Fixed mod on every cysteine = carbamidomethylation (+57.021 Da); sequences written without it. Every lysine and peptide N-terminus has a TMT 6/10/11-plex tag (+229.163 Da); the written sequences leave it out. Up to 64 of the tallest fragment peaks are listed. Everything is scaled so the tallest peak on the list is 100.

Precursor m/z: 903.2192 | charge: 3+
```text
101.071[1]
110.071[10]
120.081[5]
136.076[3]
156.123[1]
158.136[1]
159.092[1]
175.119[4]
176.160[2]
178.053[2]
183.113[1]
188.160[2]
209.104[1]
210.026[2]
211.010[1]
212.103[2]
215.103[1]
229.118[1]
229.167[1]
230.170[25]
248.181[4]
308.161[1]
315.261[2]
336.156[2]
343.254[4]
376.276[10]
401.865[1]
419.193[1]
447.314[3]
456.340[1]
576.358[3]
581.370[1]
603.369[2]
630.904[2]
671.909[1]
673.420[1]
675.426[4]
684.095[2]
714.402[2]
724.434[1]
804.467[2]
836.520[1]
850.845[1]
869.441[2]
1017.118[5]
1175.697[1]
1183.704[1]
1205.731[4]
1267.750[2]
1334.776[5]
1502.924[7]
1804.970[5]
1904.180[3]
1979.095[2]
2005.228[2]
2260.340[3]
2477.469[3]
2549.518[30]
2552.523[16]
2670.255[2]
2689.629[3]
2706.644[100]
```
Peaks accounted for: 376.276 (y1 +K), 447.314 (y2 +A), 576.358 (y3 +E), 675.426 (y4 +V), 804.467 (y5 +E), 581.370 (y6 2+ +K), 630.904 (y7 2+ +V), 1502.924 (y9 +EI), 343.254 (b1 +I), 1205.731 (b6), 603.369 (b6 2+), 1334.776 (b7 +E), 724.434 (b8 2+ +I), 1904.180 (b10 +VK), 1017.118 (b11 2+ +E), 315.261 (a1), 136.076 (immonium Y), 230.170 (intact tag)
Interpretation: INKYLDEIVKEVEAK
Probability: 0.99
Could also be: nothing close
Modifications: only the fixed ones; Protein: Nucleoprotein TPR (TPR, P12270); Residues: 419-433; Precursor neutral mass: 2706.636 Da; Residues the ladder does not order: N2-D6

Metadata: Sample source (organism): Homo sapiens. The enzyme used for digestion was trypsin. Acquired on Q Exactive HF-X. The peak lists were processed by MaxQuant, which moves fragments of known charge to their 1+ m/z.